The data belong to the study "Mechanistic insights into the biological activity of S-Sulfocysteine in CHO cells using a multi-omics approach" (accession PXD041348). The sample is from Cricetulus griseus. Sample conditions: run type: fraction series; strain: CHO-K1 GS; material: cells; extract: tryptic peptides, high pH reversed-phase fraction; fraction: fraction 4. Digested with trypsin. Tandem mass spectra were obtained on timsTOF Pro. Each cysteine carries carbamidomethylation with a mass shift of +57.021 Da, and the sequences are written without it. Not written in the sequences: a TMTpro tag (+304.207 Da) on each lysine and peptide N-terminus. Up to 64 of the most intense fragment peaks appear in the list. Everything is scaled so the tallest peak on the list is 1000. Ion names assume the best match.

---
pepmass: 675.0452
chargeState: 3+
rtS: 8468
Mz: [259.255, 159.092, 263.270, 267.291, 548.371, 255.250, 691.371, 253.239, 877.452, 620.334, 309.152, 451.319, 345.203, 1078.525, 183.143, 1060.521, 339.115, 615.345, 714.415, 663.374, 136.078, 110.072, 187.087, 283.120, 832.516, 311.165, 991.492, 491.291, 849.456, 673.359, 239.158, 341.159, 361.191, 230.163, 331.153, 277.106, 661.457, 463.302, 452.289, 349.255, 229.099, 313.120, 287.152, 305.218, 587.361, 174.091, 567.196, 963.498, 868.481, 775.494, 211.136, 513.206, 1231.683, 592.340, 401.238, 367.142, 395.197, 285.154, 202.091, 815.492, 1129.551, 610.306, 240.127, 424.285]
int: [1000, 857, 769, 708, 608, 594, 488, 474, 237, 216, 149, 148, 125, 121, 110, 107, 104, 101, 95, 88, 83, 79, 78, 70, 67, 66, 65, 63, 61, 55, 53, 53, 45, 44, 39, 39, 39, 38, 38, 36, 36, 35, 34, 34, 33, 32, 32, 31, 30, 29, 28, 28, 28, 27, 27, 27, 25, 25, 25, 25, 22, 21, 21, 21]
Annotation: 451.319 -> y1 +K; 548.371 -> y2 +P; 661.457 -> y3 +L; 775.494 -> y4 +N; 832.516 -> y5 +G; 491.291 -> b1 +W; 620.334 -> b2 +E; 691.371 -> b3 +A; 877.452 -> b4 +W; 991.492 -> b5 +N; 1078.525 -> b6 +S; 815.492 -> y5-NH3; 673.359 -> b3-H2O; 1060.521 -> b6-H2O; 463.302 -> a1; 592.340 -> a2; 663.374 -> a3; 849.456 -> a4; 963.498 -> a5; 285.154 -> internal-LGN; 159.092 -> W immonium
Peptide matches:
- WEAWNSLGNLPK	0.99
Elemental formula: C82[13C]14H145N19[15N]4O24
Intensity explained: 38%
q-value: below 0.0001
Observed mass: 2022.114 Da